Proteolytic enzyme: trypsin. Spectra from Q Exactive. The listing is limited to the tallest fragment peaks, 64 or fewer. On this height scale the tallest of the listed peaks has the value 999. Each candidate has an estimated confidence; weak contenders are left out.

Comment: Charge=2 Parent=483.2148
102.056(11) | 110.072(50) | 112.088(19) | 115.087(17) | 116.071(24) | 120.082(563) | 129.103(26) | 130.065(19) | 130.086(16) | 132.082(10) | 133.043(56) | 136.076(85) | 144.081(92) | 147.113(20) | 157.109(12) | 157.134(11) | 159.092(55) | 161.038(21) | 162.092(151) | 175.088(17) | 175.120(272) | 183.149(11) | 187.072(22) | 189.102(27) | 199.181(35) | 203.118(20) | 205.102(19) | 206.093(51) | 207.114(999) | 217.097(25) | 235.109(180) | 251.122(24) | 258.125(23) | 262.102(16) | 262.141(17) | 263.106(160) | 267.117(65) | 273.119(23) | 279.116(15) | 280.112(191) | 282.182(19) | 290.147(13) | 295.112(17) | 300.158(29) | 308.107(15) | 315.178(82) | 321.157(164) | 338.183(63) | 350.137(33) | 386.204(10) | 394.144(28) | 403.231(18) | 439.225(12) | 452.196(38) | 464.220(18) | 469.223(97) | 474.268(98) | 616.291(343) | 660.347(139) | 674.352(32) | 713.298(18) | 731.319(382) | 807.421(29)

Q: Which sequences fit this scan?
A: SFDFMYR
Match probability: 99%

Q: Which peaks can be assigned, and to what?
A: 112.088 imm R-NH3 | 120.082 imm F | 136.076 imm Y | 157.109 y(1)-H2O | 175.120 y(1) | 207.114 a(2) | 217.097 b(2)-H2O | 235.109 b(2) | 251.122 internal FM-CO | 263.106 internal FD | 267.117 internal MY-CO | 279.116 internal FM | 295.112 internal MY | 321.157 y(2)-NH3 | 338.183 y(2) | 350.137 b(3) | 394.144 internal DFM | 452.196 y(3)-NH3 | 469.223 y(3) | 616.291 y(4) | 731.319 y(5)

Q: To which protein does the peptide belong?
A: Aminopeptidase (FUT82_09760, A0AAE6IU81, Treponema phagedenis), residues 223 to 229; number of other genes with the same peptide: 1.

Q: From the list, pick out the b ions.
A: b2 and b3.

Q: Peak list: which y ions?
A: y1, y2, y3, y4 and y5.

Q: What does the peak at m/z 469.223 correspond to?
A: At m/z 469.223: y(3), corresponding to the last 3 residues (MYR), charge 1+.